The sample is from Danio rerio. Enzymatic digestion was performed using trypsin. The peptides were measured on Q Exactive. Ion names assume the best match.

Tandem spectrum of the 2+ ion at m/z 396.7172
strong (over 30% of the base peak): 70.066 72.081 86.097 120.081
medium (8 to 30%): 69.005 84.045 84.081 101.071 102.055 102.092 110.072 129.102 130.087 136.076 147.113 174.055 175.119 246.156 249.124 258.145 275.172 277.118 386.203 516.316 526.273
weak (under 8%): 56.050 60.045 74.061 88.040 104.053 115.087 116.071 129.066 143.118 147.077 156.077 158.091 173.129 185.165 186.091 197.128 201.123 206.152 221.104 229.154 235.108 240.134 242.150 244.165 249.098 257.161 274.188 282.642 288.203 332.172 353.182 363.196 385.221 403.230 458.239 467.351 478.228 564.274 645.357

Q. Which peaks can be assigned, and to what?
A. Imm-E-H2O (84.045) | Imm-K-NH3 (84.081) | Imm-L/I (86.097) | Imm-Q (101.071) | Imm-E (102.055) | Imm-F (120.081) | y1-H2O (129.102) | y1-NH3 (130.087) | y1 (147.113) | a2 (249.124) | y3-H2O (257.161) | y3-NH3 (258.145) | y3 (275.172) | b2 (277.118) | y4-H2O (385.221) | y4-NH3 (386.203) | y4 (403.230) | y5 (516.316) | y6 (645.357)

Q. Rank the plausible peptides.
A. FEIQAGK [very strong]

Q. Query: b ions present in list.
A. b2.